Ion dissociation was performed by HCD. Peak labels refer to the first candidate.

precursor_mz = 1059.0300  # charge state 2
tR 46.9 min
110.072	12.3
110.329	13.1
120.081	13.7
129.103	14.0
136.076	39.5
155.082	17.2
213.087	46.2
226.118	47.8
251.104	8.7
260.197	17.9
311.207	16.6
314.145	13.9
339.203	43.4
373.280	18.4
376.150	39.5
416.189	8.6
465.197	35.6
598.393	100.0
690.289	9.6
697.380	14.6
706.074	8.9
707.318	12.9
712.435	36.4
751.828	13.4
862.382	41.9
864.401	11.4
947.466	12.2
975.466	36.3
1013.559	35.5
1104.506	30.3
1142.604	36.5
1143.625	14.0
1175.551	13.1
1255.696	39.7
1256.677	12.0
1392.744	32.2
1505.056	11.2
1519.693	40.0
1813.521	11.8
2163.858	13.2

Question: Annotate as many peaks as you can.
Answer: 260.20: y2 +IK; 373.28: y3 +L; 598.39: y6 +PGA; 712.44: y7 +N; 1013.56: y10 +ATE; 1142.60: y11 +E; 1255.70: y12 +L; 1392.74: y13 +H; 314.15: b3 +ANQ; 862.38: b7; 975.47: b8 +L; 1104.51: b9 +E; 1175.55: b10 +A; 1519.69: b13 +TEN; 129.10: y1-H2O; 707.32: b6-H2O; 751.83: b13-NH3++; 947.47: a8; 155.08: internal-PG; 226.12: internal-PGA; 339.20: internal-PGAL; 110.07: immonium H; 120.08: immonium F; 136.08: immonium Y

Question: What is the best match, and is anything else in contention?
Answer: {"ANQYTFHLEATENPGALIK": "very likely"}

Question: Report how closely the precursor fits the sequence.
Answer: m/z (calc) = 1059.0367; error = -6.4 ppm.

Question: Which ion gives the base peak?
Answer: Assignment for m/z 598.393: y6, i.e. the last 6 residues (PGALIK), charge 1+.